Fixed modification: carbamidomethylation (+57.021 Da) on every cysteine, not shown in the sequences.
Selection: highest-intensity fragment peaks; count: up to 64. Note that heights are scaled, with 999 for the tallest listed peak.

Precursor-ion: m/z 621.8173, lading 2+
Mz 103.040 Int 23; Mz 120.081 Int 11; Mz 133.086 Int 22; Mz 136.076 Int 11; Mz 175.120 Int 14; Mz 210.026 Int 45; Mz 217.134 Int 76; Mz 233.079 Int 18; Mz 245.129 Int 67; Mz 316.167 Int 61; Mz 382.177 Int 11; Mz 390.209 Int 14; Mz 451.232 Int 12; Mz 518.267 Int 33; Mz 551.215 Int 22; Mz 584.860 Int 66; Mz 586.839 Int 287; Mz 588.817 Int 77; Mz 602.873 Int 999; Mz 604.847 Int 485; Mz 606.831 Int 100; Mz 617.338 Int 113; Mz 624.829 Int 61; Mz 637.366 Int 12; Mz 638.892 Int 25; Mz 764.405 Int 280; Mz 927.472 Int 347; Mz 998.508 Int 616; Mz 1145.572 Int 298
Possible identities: {"PFAYFVQTGGR": "99%"}
Elemental formula: C59H83N15O15
Precursor mass error: +0.6 ppm
Intensity explained: 46%
Bond coverage: 8 of 10
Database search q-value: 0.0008
Precursor neutral mass: 1241.620 Da
Ions assigned: {"120.081": "F immonium", "136.076": "Y immonium", "175.120": "y1", "217.134": "a2", "245.129": "b2", "316.167": "b3", "382.177": "int FAY", "390.209": "y4", "518.267": "y5", "617.338": "y6", "764.405": "y7", "927.472": "y8", "998.508": "y9", "1145.572": "y10"}

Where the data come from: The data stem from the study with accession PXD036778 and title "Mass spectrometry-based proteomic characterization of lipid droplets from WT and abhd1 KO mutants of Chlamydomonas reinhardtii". The sample material stems from Chlamydomonas reinhardtii. Conditions of this sample: material: isolated lipid droplets; treatment: nitrogen starvation; genotype: wild type. Protease: trypsin. Source instrument: Q Exactive HF.